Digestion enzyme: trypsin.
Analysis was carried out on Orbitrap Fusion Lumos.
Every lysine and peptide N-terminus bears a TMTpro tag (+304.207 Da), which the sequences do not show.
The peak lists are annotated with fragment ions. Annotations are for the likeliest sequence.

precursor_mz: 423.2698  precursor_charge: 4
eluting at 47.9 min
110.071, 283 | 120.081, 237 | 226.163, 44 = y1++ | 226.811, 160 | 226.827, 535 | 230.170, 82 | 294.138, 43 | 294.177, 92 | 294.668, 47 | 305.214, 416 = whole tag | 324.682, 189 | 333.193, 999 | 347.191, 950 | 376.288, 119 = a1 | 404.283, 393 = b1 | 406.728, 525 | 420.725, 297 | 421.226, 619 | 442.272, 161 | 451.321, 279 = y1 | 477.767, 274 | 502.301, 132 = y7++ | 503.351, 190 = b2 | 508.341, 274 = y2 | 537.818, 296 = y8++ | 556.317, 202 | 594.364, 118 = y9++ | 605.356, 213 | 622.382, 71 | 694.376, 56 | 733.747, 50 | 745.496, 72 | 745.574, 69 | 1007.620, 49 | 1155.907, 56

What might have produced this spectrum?
VVIAGRPNAGK
Estimated probability: 0.95